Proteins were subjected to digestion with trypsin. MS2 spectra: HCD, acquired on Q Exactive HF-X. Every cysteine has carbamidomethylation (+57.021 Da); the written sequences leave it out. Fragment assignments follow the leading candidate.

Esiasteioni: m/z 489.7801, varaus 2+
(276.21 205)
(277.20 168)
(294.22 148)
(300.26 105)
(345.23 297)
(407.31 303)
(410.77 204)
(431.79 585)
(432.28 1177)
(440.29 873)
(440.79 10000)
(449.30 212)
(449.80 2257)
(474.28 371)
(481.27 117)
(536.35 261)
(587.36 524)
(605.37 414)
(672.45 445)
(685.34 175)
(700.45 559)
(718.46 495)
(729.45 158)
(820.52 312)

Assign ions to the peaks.
ion	m/z
y2	294.22
y3	407.31
y4	536.35
b2	276.21
b5	685.34
y2-NH3	277.20
y5-H3PO4	605.37
y6-H3PO4	718.46
b3-H3PO4	345.23
b4-H3PO4	474.28
b5-H3PO4	587.36
b6-H3PO4	700.45
p-H3PO4++	440.79
p-NH3++	481.27

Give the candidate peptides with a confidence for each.
1. R(+6)LS(ph)ELLR(+6) | very high

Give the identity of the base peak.
Identity of m/z 440.79: p-H3PO4++ - the whole peptide after loss of phosphoric acid.

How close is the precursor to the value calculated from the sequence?
The error is -0.6 ppm relative to the theoretical m/z of 489.7804.

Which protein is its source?
Heat shock protein HSP 90-beta (HSP90AB1, P08238), residues 450 to 456; it is shared, with other genes numbering 1.

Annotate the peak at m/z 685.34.
m/z 685.34, ion b5, the first 5 residues (RLSEL), charge 1+.